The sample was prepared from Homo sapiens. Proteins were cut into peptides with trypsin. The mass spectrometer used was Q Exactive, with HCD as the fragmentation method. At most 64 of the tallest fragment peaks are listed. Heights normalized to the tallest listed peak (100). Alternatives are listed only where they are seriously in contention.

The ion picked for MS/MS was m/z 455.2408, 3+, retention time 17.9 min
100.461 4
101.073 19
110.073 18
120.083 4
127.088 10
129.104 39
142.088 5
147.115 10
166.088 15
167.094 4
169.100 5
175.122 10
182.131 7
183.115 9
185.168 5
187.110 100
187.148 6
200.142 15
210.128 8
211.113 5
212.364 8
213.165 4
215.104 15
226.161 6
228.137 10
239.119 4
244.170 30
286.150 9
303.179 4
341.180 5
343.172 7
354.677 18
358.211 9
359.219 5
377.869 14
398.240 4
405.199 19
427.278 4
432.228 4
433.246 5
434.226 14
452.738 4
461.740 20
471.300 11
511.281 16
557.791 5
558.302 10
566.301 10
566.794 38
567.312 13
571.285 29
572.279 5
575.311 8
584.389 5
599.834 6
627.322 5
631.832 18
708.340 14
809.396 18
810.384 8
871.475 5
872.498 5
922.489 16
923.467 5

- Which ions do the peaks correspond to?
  {"101.073": "imm Q", "110.073": "imm H", "175.122": "y1+", "185.168": "int VI-CO", "187.110": "a2+", "200.142": "int VQ-CO", "213.165": "int VI", "215.104": "b2+", "228.137": "int VQ", "239.119": "int TH", "286.150": "y2-NH3+", "303.179": "y2+", "343.172": "b3+", "354.677": "y5++", "405.199": "y6++", "434.226": "y3+", "452.738": "y7-H2O++", "461.740": "y7++", "511.281": "y8++", "566.301": "y9-H2O++", "566.794": "y9-NH3++", "571.285": "y4+", "575.311": "y9++", "708.340": "y5+", "809.396": "y6+", "922.489": "y7+"}

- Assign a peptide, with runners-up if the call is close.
  DVQVITHHMQR - confident, 99%

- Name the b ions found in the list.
  b2 and b3.

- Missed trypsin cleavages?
  The peptide contains none.

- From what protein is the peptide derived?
  Actin-related protein 3 (ACTR3, P61158), residues 364 to 374.